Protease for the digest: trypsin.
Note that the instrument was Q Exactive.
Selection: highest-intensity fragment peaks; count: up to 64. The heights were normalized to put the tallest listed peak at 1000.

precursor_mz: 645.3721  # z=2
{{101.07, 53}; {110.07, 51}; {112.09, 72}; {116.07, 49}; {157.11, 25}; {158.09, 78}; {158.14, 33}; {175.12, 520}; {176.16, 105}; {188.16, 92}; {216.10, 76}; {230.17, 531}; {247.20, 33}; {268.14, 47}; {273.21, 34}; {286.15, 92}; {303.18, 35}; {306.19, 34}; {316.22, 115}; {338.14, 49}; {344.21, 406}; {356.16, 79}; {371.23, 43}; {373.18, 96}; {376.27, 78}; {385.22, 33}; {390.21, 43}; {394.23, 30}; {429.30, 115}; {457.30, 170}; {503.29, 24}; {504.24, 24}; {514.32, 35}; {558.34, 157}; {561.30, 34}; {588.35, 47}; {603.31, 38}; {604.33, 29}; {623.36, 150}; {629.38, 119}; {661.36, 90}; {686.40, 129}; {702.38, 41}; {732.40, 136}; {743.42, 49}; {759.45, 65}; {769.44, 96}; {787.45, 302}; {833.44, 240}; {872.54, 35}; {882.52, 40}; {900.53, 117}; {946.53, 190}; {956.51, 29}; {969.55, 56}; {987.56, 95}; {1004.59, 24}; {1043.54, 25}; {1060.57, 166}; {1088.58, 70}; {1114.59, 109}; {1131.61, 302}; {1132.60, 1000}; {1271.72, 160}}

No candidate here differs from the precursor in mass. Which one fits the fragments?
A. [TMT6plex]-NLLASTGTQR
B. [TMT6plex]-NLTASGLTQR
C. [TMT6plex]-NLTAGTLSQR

[TMT6plex]-NLTAGTLSQR, option C. b and y ions matched in the spectrum: 7 for A, 11 for B and 17 for C.

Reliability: high, 99%
Assigned peaks: 230.17 [tag ion] | 175.12 [y1] | 344.21 [b1] | 787.45 [b6] | 833.44 [y8] | 946.53 [y9] | 457.30 [b2] | 558.34 [b3] | 732.40 [y7] | 686.40 [b5] | 629.38 [b4] | 900.53 [b7] | 316.22 [a1] | 429.30 [a2] | 769.44 [b6-H2O] | 373.18 [y3-NH3] | 987.56 [b8] | 286.15 [y2-NH3] | 661.36 [y6] | 158.09 [y1-NH3] | 216.10 [internal SQ] | 112.09 [immonium R-NH3] | 759.45 [a6] | 969.55 [b8-H2O] | 101.07 [immonium Q] | 390.21 [y3] | 882.52 [b7-H2O] | 872.54 [a7] | 303.18 [y2] | 604.33 [y5] | 157.11 [y1-H2O] | 503.29 [y4]